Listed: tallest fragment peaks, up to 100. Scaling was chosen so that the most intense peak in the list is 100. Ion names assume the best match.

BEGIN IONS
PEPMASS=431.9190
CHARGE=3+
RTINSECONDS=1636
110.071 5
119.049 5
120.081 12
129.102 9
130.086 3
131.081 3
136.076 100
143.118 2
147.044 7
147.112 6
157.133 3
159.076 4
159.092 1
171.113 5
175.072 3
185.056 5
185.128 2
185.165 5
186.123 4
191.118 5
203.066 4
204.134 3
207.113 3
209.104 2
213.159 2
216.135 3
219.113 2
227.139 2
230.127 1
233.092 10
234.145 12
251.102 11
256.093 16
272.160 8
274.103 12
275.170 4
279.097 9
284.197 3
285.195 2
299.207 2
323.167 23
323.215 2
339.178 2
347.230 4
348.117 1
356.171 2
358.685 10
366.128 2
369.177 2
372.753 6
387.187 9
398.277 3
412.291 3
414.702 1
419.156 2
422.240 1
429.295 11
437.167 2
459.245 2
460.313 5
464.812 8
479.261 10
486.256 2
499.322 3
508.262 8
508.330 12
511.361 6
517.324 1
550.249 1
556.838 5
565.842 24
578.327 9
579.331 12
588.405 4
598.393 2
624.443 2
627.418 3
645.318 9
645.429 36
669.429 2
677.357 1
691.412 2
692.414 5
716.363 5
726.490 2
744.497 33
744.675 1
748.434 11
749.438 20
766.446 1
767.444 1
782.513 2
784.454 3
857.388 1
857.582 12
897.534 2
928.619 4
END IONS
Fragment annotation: 147.11 = y1+ | 234.15 = y2+ | 347.23 = y3+ | 460.31 = y4+ | 588.41 = y5+ | 645.43 = y6+ | 323.22 = y6++ | 744.50 = y7+ | 372.75 = y7++ | 857.58 = y8+ | 429.30 = y8++ | 928.62 = y9+ | 464.81 = y9++ | 508.33 = y10++ | 565.84 = y11++ | 279.10 = b2+ | 366.13 = b3+ | 437.17 = b4+ | 550.25 = b5+ | 129.10 = y1-H2O+ | 130.09 = y1-NH3+ | 216.14 = y2-H2O+ | 627.42 = y6-H2O+ | 726.49 = y7-H2O+ | 499.32 = y10-H2O++ | 556.84 = y11-H2O++ | 348.12 = b3-H2O+ | 419.16 = b4-H2O+ | 251.10 = a2+ | 131.08 = internal-SA-CO | 157.13 = internal-AL-CO | 159.08 = internal-SA | 175.07 = internal-DS-CO | 185.06 = internal-DS-H2O | 185.13 = internal-AL | 185.17 = internal-LV-CO | 186.12 = internal-GK | 203.07 = internal-DS | 213.16 = internal-LV | 256.09 = internal-DSA-H2O | 272.16 = internal-SAL | 274.10 = internal-DSA | 285.20 = internal-VGK | 299.21 = internal-GKL | 387.19 = internal-DSAL | 398.28 = internal-LVGK | 412.29 = internal-GKLI | 136.08 = imm(Y)
Match: YDSALVGKLISK
ID confidence: firm
Alternative assignments: -
PTMs: none
Chemical formula: C59H100N14O18
Calculated monoisotopic mass: 1292.7340 Da
Intensity explained: 65%
Backbone bonds with an ion: 11 of 11
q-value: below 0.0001
Protein: Small ribosomal subunit protein uS7 (rpsG, B2UMU3)
Likely co-fragmented peptide: IGIVGFAGK/2 at m/z 431.26, with 171.11 = b2+ | 204.13 = y2+ | 275.17 = y3+ | 284.20 = b3+ | 422.24 = y4+ | 479.26 = y5+ | 578.33 = y6+ | 691.41 = y7+ | 748.43 = y8+

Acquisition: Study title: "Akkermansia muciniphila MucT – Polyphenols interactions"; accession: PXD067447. Sample source (organism): Akkermansia muciniphila ATCC BAA-835. The sample: strain: MucT (ATCC BAA-835); material: cells; medium: basal medium; treatment: vehicle control; time: 21 h. The digestion used trypsin. Acquisition details: instrument Orbitrap Exploris 480, fragmentation HCD.